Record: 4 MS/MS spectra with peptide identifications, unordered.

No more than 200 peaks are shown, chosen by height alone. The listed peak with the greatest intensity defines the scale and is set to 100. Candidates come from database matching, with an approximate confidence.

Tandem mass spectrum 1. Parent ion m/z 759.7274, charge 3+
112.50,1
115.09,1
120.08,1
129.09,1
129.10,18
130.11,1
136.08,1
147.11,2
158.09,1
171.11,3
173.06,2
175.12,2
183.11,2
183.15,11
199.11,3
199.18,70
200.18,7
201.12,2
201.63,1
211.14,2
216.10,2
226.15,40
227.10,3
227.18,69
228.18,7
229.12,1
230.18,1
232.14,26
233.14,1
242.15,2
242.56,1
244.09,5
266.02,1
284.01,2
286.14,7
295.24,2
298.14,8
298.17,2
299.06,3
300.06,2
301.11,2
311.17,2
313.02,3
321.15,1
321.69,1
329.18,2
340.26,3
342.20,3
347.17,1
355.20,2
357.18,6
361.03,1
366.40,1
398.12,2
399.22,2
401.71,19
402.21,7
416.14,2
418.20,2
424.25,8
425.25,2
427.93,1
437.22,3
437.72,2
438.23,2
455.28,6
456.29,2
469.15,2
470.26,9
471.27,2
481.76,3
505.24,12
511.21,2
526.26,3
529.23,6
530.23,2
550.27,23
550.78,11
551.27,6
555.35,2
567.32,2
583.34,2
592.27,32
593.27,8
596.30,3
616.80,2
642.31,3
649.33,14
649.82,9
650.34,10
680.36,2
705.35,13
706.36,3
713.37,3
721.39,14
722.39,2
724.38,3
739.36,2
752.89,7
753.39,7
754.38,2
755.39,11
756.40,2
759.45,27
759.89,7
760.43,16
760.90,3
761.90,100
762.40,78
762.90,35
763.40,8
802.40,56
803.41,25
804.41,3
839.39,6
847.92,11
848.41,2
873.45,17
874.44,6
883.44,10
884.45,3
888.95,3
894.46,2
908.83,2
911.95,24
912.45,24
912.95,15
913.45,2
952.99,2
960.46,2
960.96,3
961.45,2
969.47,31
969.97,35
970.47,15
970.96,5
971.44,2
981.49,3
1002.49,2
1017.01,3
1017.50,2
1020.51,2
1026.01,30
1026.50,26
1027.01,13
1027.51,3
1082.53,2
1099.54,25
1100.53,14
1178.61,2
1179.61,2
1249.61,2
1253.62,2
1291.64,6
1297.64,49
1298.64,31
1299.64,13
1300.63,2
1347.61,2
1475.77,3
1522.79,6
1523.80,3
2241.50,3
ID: LLLDGAGDPKPTPEAPISSADGR, 0.99
PTMs: none | Monoisotopic mass: 2276.1648 Da
Identified fragments:
175.12 y1
232.14 y2
347.17 y3
418.20 y4
505.24 y5
592.27 y6
705.35 y7
802.40 y8
401.71 y8^2
873.45 y9
437.22 y9^2
1002.49 y10
1099.54 y11
550.27 y11^2
1297.64 y13
649.33 y13^2
713.37 y14^2
1522.79 y15
761.90 y15^2
847.92 y17^2
883.44 y18^2
911.95 y19^2
969.47 y20^2
1026.01 y21^2
227.18 b2
340.26 b3
455.28 b4
583.34 b6
755.39 b8
1475.77 b15
158.09 y1-NH3
752.89 y15-H2O^2
874.44 y18-H2O^2
960.46 y20-H2O^2
1017.01 y21-H2O^2
1017.50 y21-NH3^2
481.76 b10-H2O^2
199.18 a2
555.35 a6
171.11 int(PT-CO)
173.06 int(DG)
183.11 int(IS-H2O)
183.15 int(PI-CO)
199.11 int(PT)
201.12 int(IS)
211.14 int(PI)
226.15 int(PK)
227.10 int(PE)
229.12 int(LD)
244.09 int(DGA)
286.14 int(LDG)
298.14 int(PEA)
301.11 int(DGAG)
342.20 int(LLD)
357.18 int(LDGA)
399.22 int(LLDG)
424.25 int(PKPT)
438.23 int(DPKP)
200.18 a2 M+1
228.18 b2 M+1
233.14 y2 M+1
402.21 y8^2 M+1
437.72 y9^2 M+1
550.78 y11^2 M+1
551.27 y11^2 M+2
593.27 y6 M+1
649.82 y13^2 M+1
753.39 y15-H2O^2 M+1
762.40 y15^2 M+1
762.90 y15^2 M+2
763.40 y15^2 M+3
803.41 y8 M+1
804.41 y8 M+2
912.45 y19^2 M+1
912.95 y19^2 M+2
913.45 y19^2 M+3
960.96 y20-H2O^2 M+1
969.97 y20^2 M+1
970.47 y20^2 M+2
970.96 y20^2 M+3
1026.50 y21^2 M+1
1027.01 y21^2 M+2
1027.51 y21^2 M+3
1298.64 y13 M+1
1299.64 y13 M+2
1523.80 y15 M+1

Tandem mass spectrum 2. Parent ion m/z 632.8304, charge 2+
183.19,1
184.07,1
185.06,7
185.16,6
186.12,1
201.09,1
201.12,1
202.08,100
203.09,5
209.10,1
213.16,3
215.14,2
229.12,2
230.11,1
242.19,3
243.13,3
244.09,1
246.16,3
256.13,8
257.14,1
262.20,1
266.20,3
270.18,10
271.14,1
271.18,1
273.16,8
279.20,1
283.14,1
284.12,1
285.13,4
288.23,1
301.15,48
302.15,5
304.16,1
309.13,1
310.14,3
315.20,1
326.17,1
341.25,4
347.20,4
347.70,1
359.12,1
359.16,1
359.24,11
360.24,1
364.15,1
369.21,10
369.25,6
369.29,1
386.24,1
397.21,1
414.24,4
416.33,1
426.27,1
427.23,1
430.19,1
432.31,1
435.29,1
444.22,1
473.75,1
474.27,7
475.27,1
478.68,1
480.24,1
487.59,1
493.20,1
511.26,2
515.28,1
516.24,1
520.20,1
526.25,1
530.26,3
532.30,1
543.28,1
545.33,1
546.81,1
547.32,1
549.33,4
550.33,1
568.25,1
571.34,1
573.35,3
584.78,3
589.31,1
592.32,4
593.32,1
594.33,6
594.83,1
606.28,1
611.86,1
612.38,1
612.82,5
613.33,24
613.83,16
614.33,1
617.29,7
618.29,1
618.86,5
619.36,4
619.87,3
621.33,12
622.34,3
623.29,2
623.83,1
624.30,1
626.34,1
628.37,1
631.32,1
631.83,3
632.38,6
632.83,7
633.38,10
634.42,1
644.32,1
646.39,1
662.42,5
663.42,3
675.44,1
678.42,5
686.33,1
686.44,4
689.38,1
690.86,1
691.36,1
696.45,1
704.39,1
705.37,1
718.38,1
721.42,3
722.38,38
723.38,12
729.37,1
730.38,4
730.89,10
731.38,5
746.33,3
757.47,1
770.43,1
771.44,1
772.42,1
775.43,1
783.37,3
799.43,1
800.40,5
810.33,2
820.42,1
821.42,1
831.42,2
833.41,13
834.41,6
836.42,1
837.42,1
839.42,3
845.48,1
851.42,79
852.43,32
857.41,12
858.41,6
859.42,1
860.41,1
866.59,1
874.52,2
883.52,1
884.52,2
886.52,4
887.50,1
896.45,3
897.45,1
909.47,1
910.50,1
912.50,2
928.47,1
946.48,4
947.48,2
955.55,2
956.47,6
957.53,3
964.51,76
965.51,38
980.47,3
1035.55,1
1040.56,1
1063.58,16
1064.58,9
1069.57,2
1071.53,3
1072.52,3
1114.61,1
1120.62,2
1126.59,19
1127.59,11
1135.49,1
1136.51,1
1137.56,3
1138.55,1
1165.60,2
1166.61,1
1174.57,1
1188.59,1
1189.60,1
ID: SNVIETFDIAR, 0.99
PTMs: none | Monoisotopic mass: 1263.6459 Da
Identified fragments:
246.16 y2
359.24 y3
474.27 y4
621.33 y5
722.38 y6
851.42 y7
964.51 y8
1063.58 y9
202.08 b2
301.15 b3
414.24 b4
543.28 b5
644.32 b6
833.41 y7-H2O
473.75 y8-H2O^2
184.07 b2-H2O
185.06 b2-NH3
283.14 b3-H2O
284.12 b3-NH3
397.21 b4-NH3
526.25 b5-NH3
273.16 a3
386.24 a4
515.28 a5
185.16 int(VI-CO)
201.12 int(DI-CO)
213.16 int(VI)
215.14 int(IE-CO)
229.12 int(DI)
243.13 int(IE)
364.15 int(TFD)
203.09 b2 M+1
302.15 b3 M+1
360.24 y3 M+1
475.27 y4 M+1
622.34 y5 M+1
723.38 y6 M+1
834.41 y7-H2O M+1
852.43 y7 M+1
965.51 y8 M+1
1064.58 y9 M+1

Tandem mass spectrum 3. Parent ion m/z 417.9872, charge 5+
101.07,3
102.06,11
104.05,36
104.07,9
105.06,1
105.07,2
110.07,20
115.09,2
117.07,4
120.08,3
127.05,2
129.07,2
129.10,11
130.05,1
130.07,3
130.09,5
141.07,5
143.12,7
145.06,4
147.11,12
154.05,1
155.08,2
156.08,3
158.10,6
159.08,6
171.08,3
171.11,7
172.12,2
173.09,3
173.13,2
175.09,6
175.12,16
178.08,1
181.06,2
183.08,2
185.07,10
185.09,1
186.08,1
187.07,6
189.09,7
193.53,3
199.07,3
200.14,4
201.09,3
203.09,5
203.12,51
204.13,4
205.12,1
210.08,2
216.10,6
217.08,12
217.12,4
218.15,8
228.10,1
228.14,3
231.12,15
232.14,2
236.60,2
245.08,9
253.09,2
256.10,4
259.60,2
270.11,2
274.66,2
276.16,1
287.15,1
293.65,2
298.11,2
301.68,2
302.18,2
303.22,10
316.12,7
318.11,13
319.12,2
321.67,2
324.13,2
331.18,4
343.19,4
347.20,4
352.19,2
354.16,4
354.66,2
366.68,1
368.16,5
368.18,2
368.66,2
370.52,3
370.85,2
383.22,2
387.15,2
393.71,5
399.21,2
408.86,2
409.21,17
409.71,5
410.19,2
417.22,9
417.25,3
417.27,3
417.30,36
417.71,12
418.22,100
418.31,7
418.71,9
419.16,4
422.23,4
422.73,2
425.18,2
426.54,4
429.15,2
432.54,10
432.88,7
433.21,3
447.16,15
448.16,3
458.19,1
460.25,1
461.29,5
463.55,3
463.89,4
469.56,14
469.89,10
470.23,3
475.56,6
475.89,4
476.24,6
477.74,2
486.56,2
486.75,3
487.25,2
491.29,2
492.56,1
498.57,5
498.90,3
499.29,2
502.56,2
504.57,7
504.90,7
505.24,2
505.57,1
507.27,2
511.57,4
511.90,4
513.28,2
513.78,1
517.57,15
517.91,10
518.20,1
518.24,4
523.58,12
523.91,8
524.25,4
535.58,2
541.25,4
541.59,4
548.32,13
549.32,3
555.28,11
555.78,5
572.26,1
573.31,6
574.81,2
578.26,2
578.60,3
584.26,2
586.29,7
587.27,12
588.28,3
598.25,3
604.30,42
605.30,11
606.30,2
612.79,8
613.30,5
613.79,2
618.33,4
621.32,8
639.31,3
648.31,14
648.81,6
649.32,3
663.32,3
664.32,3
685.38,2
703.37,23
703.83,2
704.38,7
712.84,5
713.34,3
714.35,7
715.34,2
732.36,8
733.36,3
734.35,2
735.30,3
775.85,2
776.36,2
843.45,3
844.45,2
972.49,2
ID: MADEAGSEADHEGTHSTKRG, 0.99
PTMs: none | Monoisotopic mass: 2084.8818 Da
Identified fragments:
232.14 y2
461.29 y4
548.32 y5
274.66 y5^2
685.38 y6
343.19 y6^2
843.45 y8
422.23 y8^2
972.49 y9
486.75 y9^2
555.28 y10^2
370.52 y10^3
612.79 y11^2
408.86 y11^3
648.31 y12^2
432.54 y12^3
712.84 y13^2
475.56 y13^3
504.57 y14^3
523.58 y15^3
203.09 b2
318.11 b3
447.16 b4
518.20 b5
477.74 y9-H2O^2
639.31 y12-H2O^2
703.83 y13-H2O^2
775.85 y15-H2O^2
429.15 b4-H2O
175.09 a2
419.16 a4
216.10 int(AGS)
298.11 int(ADE-H2O)
316.12 int(ADE)
324.13 int(ADH)
387.15 int(ADEA)
102.06 imm(E)
104.05 imm(M)
110.07 imm(H)
105.06 imm(M) M+1
319.12 b3 M+1
370.85 y10^3 M+1
422.73 y8^2 M+1
432.88 y12^3 M+1
433.21 y12^3 M+2
448.16 b4 M+1
475.89 y13^3 M+1
487.25 y9^2 M+1
504.90 y14^3 M+1
505.24 y14^3 M+2
523.91 y15^3 M+1
524.25 y15^3 M+2
549.32 y5 M+1
555.78 y10^2 M+1
613.30 y11^2 M+1
613.79 y11^2 M+2
648.81 y12^2 M+1
649.32 y12^2 M+2
713.34 y13^2 M+1
776.36 y15-H2O^2 M+1

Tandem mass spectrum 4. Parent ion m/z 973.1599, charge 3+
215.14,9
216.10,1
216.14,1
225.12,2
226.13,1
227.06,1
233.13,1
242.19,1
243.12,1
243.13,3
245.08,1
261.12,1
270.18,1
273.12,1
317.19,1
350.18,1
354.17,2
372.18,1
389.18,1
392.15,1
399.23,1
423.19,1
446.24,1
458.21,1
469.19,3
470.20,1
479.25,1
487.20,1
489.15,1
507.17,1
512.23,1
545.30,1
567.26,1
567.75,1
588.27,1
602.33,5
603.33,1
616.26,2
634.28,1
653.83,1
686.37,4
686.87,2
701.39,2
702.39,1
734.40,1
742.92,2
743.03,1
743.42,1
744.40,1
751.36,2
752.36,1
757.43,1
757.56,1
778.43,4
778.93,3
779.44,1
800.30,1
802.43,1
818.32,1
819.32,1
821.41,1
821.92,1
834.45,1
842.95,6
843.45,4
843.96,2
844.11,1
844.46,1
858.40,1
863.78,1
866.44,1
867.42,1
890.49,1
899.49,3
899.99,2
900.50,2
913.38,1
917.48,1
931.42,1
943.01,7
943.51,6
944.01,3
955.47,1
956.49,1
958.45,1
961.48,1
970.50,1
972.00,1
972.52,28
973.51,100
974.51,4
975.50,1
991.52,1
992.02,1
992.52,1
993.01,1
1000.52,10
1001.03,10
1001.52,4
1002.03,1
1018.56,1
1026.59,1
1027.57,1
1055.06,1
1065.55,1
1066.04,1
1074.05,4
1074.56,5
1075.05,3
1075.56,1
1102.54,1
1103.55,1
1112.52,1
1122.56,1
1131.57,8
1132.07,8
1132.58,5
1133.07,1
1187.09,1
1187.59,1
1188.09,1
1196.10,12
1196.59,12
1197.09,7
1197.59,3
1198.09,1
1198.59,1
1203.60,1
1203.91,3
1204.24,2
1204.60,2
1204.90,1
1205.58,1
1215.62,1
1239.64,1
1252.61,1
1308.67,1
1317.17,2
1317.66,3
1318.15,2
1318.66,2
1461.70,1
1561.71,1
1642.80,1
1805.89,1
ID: [+43.0058]-IKEIEDFDSLEALRLEGNTVGVEAAR, 0.85
PTMs: carbamylation on the N-terminus | Monoisotopic mass: 2916.4829 Da
Identified fragments:
317.19 y3
446.24 y4
545.30 y5
602.33 y6
701.39 y7
802.43 y8
1102.54 y11
1215.62 y12
686.37 y13^2
742.92 y14^2
778.43 y15^2
842.95 y16^2
899.49 y17^2
943.01 y18^2
1000.52 y19^2
1074.05 y20^2
1131.57 y21^2
1196.10 y22^2
1252.61 y23^2
1317.17 y24^2
1187.09 b21^2
956.49 y10-NH3
734.40 y14-NH3^2
834.45 y16-NH3^2
890.49 y17-H2O^2
991.52 y19-H2O^2
992.02 y19-NH3^2
1065.55 y20-NH3^2
1122.56 y21-H2O^2
1308.67 y24-NH3^2
215.14 int(EI-CO)
216.10 int(NT)
225.12 int(EI-H2O)
227.06 int(ED-H2O)
243.13 int(EI)
245.08 int(ED)
273.12 int(GNT)
354.17 int(EIE-H2O)
372.18 int(EIE)
392.15 int(EDF)
399.23 int(RLE)
487.20 int(EIED)
507.17 int(EDFD)
216.14 int(EI-CO) M+1
226.13 int(EI-H2O) M+1
603.33 y6 M+1
686.87 y13^2 M+1
702.39 y7 M+1
743.42 y14^2 M+1
778.93 y15^2 M+1
779.44 y15^2 M+2
843.45 y16^2 M+1
843.96 y16^2 M+2
844.46 y16^2 M+3
899.99 y17^2 M+1
900.50 y17^2 M+2
943.51 y18^2 M+1
944.01 y18^2 M+2
992.52 y19-NH3^2 M+1
993.01 y19-NH3^2 M+2
1001.03 y19^2 M+1
1001.52 y19^2 M+2
1002.03 y19^2 M+3
1066.04 y20-NH3^2 M+1
1074.56 y20^2 M+1
1075.05 y20^2 M+2
1075.56 y20^2 M+3
1103.55 y11 M+1
1132.07 y21^2 M+1
1132.58 y21^2 M+2
1133.07 y21^2 M+3
1187.59 b21^2 M+1
1188.09 b21^2 M+2
1196.59 y22^2 M+1
1197.09 y22^2 M+2
1197.59 y22^2 M+3
1317.66 y24^2 M+1

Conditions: Sample from Homo sapiens. For these spectra the fragmentation method was HCD.